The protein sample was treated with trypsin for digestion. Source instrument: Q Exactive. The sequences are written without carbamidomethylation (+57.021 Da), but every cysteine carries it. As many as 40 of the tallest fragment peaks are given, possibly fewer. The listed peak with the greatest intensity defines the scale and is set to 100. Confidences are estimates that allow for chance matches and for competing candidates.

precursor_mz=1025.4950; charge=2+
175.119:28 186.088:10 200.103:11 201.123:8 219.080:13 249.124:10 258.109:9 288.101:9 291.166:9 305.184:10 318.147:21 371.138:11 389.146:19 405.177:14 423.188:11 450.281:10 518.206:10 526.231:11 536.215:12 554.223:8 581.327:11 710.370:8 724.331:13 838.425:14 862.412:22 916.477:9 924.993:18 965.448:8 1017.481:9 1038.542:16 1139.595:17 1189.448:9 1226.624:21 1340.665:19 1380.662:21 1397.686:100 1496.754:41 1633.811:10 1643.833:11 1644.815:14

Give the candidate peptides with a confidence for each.
MSSTFVGNSTSIQEMFKR
Match probability: 99%

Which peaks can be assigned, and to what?
175.119 y1 | 450.281 y3 | 581.327 y4 | 710.370 y5 | 838.425 y6 | 1038.542 y8 | 1139.595 y9 | 1226.624 y10 | 1340.665 y11 | 1397.686 y12 | 1496.754 y13 | 1643.833 y14 | 219.080 b2 | 554.223 b5 | 1380.662 y12-NH3 | 288.101 b3-H2O | 389.146 b4-H2O | 536.215 b5-H2O | 526.231 a5 | 201.123 internal SI | 249.124 internal TF | 258.109 internal QE | 423.188 internal SSTF